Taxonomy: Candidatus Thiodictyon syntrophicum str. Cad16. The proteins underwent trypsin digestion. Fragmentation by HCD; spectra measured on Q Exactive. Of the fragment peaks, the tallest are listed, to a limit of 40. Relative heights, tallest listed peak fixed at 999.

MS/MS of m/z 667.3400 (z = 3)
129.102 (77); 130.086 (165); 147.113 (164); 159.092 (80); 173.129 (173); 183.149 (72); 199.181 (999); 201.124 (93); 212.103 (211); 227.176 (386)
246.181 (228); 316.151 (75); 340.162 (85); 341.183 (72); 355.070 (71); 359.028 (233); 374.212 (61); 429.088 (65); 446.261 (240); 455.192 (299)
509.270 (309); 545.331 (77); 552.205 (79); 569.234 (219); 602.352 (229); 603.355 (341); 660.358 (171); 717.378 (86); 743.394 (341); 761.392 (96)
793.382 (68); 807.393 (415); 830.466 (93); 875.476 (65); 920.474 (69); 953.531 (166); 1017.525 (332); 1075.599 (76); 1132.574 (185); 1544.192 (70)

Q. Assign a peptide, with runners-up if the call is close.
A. IISTPNQDNPLM(ox)DVAEVK
Match confidence: firm, 99%

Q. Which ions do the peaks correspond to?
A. 129.10 = y1-H2O | 130.09 = y1-NH3 | 147.11 = y1 | 173.13 = internal-IS-CO | 199.18 = a2 | 201.12 = internal-IS | 212.10 = internal-PN | 227.18 = b2 | 246.18 = y2 | 340.16 = internal-PNQ | 446.26 = y4 | 455.19 = internal-PNQD | 509.27 = y9++ | 545.33 = y5 | 569.23 = internal-PNQDN | 660.36 = y6 | 743.39 = y7-CH4SO | 793.38 = y14++ | 807.39 = y7 | 920.47 = y8 | 953.53 = y9-CH4SO | 1017.53 = y9

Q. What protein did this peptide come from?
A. Superoxide dismutase (THSYN_20405, A0A2K8UBW3), residues 182 to 199.